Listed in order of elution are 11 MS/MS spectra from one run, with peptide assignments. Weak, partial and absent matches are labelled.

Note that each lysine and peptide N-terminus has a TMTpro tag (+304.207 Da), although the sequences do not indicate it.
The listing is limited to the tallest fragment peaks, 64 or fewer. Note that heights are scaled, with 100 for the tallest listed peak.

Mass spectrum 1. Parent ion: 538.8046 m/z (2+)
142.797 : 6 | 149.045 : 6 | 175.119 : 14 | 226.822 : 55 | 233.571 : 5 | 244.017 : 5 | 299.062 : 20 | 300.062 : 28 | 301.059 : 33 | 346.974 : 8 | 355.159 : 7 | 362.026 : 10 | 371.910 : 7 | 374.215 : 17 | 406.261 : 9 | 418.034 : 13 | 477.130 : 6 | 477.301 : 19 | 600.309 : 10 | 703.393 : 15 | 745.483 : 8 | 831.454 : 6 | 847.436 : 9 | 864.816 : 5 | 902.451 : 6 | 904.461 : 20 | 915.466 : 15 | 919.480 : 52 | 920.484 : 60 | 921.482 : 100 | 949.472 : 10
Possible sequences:
* TAPEQAR [leaning]
Interpreted peaks: {"175.119": "y1", "374.215": "y3", "406.261": "b1", "477.301": "b2", "600.309": "y5", "703.393": "b4", "831.454": "b5"}

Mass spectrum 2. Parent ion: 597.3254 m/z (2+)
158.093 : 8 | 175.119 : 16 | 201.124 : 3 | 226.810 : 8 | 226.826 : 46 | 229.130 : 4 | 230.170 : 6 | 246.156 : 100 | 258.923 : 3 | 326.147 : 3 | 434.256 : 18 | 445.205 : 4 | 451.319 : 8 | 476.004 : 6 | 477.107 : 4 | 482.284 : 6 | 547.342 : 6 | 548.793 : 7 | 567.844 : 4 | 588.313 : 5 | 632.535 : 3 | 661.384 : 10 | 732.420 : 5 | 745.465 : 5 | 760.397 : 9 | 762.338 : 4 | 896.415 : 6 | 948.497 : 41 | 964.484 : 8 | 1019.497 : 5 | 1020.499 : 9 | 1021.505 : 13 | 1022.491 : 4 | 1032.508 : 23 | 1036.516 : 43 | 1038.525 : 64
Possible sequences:
* ELNATDAR [fairly confident]
PTMs: only the fixed ones
Precursor mass error: -0.8 ppm
Interpreted peaks: {"158.093": "y1-NH3", "175.119": "y1", "229.130": "y2-NH3", "246.156": "y2", "434.256": "b1", "445.205": "y4-NH3", "547.342": "b2", "588.313": "precursor-H2O^2+", "661.384": "b3", "732.420": "b4", "760.397": "y7", "948.497": "b6"}

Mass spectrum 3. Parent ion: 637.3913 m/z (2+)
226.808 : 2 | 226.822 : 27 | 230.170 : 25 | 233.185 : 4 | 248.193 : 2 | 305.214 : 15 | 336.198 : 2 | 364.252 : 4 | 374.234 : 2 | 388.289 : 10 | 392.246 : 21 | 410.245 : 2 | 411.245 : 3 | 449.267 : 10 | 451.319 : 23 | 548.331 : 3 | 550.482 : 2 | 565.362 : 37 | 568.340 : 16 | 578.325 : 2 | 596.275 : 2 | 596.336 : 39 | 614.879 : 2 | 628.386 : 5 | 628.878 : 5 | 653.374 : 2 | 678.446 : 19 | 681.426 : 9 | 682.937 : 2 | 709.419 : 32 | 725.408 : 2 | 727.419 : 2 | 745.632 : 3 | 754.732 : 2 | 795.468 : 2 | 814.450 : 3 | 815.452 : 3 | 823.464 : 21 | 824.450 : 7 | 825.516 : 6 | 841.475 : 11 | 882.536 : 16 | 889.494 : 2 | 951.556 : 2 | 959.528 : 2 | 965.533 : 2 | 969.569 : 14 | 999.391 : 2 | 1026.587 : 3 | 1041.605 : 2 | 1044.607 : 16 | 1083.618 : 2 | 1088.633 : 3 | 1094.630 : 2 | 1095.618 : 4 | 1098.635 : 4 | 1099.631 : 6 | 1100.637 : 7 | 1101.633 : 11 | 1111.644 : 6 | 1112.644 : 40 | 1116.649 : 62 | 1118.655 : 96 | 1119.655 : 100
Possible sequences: not identified

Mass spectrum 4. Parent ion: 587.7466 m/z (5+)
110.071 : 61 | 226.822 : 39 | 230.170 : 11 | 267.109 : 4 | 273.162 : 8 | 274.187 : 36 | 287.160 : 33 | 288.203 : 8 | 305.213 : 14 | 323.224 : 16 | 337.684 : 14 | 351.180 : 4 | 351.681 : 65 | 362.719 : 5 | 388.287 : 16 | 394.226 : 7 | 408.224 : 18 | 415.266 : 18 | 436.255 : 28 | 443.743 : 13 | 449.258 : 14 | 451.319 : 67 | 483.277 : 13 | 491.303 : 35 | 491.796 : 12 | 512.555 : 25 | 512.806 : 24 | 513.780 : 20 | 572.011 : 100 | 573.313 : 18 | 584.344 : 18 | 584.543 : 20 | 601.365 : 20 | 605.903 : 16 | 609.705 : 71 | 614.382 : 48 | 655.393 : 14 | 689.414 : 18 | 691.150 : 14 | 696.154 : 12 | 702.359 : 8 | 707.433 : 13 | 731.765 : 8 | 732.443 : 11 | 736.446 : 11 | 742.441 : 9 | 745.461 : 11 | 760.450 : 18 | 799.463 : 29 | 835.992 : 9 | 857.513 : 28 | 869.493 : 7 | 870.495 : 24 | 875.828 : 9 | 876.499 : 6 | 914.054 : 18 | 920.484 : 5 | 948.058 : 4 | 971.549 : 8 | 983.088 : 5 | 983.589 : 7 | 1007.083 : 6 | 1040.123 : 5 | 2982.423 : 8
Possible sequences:
* MHELAEKNYDVIKK [leaning]
Interpreted peaks: {"110.071": "imm H", "287.160": "b2^2+", "305.213": "tag ion", "351.681": "b3^2+", "408.224": "b4^2+", "436.255": "b1", "443.743": "b5^2+", "451.319": "y1", "483.277": "b7^3+", "573.313": "b2", "584.344": "precursor-NH3^5+", "584.543": "precursor-NH3^5+ isotope", "605.903": "y5^2+", "702.359": "b3", "707.433": "y10^3+", "920.484": "b10^2+"}

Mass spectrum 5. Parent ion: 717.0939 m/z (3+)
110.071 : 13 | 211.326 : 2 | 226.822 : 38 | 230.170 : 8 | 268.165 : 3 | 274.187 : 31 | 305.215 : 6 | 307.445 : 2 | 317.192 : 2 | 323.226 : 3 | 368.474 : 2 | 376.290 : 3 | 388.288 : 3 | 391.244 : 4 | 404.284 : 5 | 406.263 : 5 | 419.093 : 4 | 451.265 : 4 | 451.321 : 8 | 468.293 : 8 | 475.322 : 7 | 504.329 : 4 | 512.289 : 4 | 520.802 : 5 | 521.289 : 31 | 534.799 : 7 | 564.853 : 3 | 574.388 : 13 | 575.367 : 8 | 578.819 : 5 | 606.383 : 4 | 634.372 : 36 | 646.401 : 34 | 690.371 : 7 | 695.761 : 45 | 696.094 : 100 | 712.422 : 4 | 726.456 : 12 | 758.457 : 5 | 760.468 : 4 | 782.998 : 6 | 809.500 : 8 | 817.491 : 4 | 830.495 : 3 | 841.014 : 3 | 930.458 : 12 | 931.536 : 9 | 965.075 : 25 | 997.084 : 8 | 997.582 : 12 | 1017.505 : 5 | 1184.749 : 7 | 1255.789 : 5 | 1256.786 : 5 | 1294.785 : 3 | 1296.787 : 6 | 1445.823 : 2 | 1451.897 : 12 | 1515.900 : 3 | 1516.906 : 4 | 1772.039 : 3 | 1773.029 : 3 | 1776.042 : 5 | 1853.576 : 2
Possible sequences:
* TDIPVAGGAVKPLM[Oxidation]R [fairly confident]
PTMs: oxidation on M14
Precursor mass error: +0.6 ppm
Interpreted peaks: {"305.215": "tag ion", "406.263": "b1", "468.293": "y4-CH4SO", "521.289": "b2", "606.383": "a3", "634.372": "b3", "695.761": "precursor-CH4SO^3+", "696.094": "precursor-CH4SO^3+ isotope", "726.456": "y12-CH4SO^2+", "758.457": "y12^2+", "809.500": "b11^2+", "830.495": "b5", "1184.749": "y9-CH4SO", "1255.789": "y10-CH4SO", "1256.786": "y10-CH4SO isotope", "1451.897": "y12-CH4SO", "1515.900": "y12", "1516.906": "y12 isotope"}
Probable second peptide in the scan: VAVWGNHSPTM[Oxidation]YPDVR (3+, m/z 717.03): y2 274.187, b2 475.322, b3 574.388, b4 760.468, b5 817.491, b6 931.536

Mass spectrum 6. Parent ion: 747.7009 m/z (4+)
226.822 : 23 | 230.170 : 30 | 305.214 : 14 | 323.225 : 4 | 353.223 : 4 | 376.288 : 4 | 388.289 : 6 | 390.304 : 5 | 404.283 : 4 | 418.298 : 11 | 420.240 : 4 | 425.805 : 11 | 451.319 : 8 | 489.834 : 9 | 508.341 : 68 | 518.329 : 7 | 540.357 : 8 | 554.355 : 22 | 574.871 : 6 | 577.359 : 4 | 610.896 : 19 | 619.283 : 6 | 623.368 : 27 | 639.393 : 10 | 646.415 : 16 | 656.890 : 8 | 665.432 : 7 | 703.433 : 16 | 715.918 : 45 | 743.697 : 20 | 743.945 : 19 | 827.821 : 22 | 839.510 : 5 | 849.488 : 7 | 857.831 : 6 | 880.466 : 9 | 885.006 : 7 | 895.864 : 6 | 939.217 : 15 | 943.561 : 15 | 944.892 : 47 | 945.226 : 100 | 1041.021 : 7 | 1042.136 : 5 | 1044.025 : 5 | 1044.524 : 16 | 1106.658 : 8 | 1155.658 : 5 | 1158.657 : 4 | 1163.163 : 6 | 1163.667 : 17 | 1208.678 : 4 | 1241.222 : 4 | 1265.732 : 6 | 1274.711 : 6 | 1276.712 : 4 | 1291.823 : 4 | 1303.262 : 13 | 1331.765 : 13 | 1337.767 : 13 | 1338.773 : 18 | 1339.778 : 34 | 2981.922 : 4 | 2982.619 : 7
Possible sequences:
* LKQELANGTLKQENGK [fairly confident]
PTMs: only the fixed ones
Precursor mass error: -5.9 ppm
Interpreted peaks: {"305.214": "tag ion", "390.304": "a1", "418.298": "b1", "425.805": "b2^2+", "451.319": "y1", "489.834": "b3^2+", "508.341": "y2", "554.355": "b4^2+", "610.896": "b5^2+", "646.415": "b6^2+", "703.433": "b7^2+", "1291.823": "b6"}

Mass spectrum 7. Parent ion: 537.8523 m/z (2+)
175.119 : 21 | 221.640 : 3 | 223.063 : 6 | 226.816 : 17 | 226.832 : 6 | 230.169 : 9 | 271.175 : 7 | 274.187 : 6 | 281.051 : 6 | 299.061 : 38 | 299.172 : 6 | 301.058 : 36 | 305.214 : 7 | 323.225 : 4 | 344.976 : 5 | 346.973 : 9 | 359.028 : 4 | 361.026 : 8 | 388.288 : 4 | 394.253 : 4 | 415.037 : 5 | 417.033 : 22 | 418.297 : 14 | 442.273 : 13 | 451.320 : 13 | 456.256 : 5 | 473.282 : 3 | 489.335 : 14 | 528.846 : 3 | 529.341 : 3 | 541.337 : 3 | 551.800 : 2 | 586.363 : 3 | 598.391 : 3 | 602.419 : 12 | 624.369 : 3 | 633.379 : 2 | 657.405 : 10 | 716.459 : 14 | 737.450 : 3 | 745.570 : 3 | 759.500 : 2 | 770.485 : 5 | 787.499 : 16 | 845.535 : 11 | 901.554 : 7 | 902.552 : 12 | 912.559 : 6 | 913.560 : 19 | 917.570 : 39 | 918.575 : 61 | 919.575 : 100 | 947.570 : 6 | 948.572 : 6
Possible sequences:
* IALNAIR [leaning]
* LALNALR [doubtful]
These differ only by I and L, which have the same mass.
Interpreted peaks, assuming the first: {"175.119": "y1", "271.175": "y2-NH3", "305.214": "tag ion", "418.297": "b1", "456.256": "y4-NH3", "473.282": "y4", "489.335": "b2", "528.846": "precursor-H2O^2+", "529.341": "precursor-NH3^2+", "586.363": "y5", "602.419": "b3", "657.405": "y6", "716.459": "b4", "759.500": "a5", "787.499": "b5"}

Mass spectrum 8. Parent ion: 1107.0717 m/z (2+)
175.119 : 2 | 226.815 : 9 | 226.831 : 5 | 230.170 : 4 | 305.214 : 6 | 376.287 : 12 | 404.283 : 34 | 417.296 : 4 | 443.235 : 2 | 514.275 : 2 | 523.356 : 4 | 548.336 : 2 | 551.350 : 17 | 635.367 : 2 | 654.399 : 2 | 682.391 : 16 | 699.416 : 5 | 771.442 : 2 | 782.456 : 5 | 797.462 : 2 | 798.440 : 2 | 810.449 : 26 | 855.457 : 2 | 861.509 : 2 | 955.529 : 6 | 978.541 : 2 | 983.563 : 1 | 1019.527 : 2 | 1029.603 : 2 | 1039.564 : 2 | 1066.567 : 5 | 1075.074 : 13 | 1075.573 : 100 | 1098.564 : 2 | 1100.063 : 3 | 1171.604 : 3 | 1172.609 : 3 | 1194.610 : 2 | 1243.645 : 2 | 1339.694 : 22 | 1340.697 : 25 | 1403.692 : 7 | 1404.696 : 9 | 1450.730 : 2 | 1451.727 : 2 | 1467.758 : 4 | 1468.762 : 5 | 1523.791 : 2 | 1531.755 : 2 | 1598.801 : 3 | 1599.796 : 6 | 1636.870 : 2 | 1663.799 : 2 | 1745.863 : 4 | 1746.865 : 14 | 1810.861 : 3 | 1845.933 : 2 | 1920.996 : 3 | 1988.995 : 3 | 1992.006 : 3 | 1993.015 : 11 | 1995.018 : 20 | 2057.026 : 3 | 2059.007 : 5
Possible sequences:
* VFMQPASEGTGIIAGGAM[Oxidation]R [fairly confident]
PTMs: oxidation on M18
Precursor mass error: -0.7 ppm
Interpreted peaks: {"175.119": "y1", "305.214": "tag ion", "376.287": "a1", "404.283": "b1", "443.235": "y5-CH4SO", "514.275": "y6-CH4SO", "523.356": "a2", "551.350": "b2", "654.399": "a3", "682.391": "b3", "782.456": "a4", "797.462": "y9-CH4SO", "810.449": "b4", "955.529": "y11-CH4SO", "978.541": "b6", "1019.527": "y11", "1075.074": "precursor-CH4SO^2+", "1098.564": "precursor-NH3^2+", "1171.604": "y13-CH4SO", "1172.609": "y13-CH4SO isotope", "1194.610": "b8", "1339.694": "y15-CH4SO", "1340.697": "y15-CH4SO isotope", "1403.692": "y15", "1404.696": "y15 isotope", "1467.758": "y16-CH4SO", "1468.762": "y16-CH4SO isotope", "1531.755": "y16", "1598.801": "y17-CH4SO", "1745.863": "y18-CH4SO"}

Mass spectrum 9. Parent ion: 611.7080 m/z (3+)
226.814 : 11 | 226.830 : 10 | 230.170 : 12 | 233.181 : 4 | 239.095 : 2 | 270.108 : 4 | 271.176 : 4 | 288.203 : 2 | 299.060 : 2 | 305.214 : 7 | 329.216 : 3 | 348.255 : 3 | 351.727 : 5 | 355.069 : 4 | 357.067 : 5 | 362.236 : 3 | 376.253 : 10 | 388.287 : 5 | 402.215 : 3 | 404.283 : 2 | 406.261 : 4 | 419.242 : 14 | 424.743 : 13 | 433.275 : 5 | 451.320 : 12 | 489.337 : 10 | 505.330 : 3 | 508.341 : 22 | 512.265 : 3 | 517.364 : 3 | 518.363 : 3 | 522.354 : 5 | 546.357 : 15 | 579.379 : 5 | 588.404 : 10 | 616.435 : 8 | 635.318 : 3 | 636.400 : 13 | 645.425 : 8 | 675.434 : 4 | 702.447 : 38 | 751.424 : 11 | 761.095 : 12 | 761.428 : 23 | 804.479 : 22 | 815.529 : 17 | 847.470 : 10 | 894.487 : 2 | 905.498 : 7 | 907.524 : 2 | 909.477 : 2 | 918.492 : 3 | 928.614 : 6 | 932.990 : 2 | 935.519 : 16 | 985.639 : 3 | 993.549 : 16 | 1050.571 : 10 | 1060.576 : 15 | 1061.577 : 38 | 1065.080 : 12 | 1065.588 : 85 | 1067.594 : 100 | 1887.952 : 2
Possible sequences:
* GAIVGIIGPNGAGK selected as M+1 [fairly confident]
PTMs: only the fixed ones
Interpreted peaks: {"305.214": "tag ion", "362.236": "b1", "433.275": "b2", "451.320": "y1", "508.341": "y2", "518.363": "a3", "546.357": "b3", "579.379": "y3", "636.400": "y4", "645.425": "b4", "702.447": "b5", "815.529": "b6", "928.614": "b7", "985.639": "b8"}
Probable second peptide in the scan: ALVSEMLR (2+, m/z 611.86): y2 288.203, y3 419.242, b2 489.337, b3 588.404, y5 635.318, b4 675.434, b5 804.479, y7 847.470, b6 935.519

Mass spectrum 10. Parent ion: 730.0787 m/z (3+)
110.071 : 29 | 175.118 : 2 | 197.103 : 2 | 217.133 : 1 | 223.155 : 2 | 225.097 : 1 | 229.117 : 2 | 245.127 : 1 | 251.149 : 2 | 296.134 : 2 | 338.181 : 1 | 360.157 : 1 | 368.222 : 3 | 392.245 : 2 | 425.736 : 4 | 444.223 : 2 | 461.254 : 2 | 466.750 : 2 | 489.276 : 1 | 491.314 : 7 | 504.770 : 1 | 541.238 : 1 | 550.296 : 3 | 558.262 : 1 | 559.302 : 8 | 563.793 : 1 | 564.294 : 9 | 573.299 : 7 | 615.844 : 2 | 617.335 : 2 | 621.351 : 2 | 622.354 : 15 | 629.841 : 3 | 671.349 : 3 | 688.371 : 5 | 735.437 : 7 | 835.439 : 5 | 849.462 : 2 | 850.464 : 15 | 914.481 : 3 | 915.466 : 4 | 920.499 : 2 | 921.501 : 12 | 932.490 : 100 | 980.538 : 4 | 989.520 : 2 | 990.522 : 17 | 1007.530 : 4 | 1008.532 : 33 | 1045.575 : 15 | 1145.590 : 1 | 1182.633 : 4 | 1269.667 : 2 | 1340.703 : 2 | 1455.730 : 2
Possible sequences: not identified
Some peaks fit a peptide that may have been co-isolated: SVMIDASHLPFAQNISR (3+, m/z 730.73): y1 175.118, y4 489.276, b2 491.314, y5 617.335, b3 622.354, y6 688.371, b4 735.437, y7 835.439, b5 850.464, b6 921.501, y8 932.490, b7 1008.532, y9 1045.575, b8 1145.590, y10 1182.633, y11 1269.667, y12 1340.703, y13 1455.730

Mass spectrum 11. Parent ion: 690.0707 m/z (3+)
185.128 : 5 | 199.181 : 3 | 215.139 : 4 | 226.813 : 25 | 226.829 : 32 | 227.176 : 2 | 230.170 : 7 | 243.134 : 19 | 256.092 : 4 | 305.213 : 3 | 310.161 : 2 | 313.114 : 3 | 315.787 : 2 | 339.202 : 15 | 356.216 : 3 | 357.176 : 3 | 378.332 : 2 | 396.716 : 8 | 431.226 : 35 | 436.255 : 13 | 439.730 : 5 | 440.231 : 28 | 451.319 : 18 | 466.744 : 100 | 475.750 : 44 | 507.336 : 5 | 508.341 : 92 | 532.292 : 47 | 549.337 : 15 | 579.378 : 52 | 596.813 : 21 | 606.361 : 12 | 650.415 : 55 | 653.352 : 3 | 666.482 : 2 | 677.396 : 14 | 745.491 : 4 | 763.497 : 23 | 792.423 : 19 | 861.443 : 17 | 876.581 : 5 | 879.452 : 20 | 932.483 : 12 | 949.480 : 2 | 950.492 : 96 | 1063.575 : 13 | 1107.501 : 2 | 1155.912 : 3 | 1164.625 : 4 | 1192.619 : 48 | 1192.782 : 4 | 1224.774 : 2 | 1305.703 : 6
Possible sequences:
* MLGADSALEIIAAGK [confident]
PTMs: only the fixed ones
Precursor mass error: +0.4 ppm
Interpreted peaks: {"185.128": "internal AL", "199.181": "internal II-CO", "215.139": "internal LE-CO", "227.176": "internal II", "243.134": "internal LE", "305.213": "tag ion", "356.216": "internal LEI", "357.176": "internal LGAD", "436.255": "b1", "451.319": "y1", "508.341": "y2", "549.337": "b2", "579.378": "y3", "606.361": "b3", "650.415": "y4", "677.396": "b4", "763.497": "y5", "792.423": "b5", "861.443": "b6-H2O", "876.581": "y6", "879.452": "b6", "932.483": "b7-H2O", "950.492": "b7", "1063.575": "b8", "1164.625": "a9", "1192.619": "b9", "1305.703": "b10"}

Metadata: Proteolytic enzyme: trypsin. Note that the instrument was Orbitrap Fusion Lumos.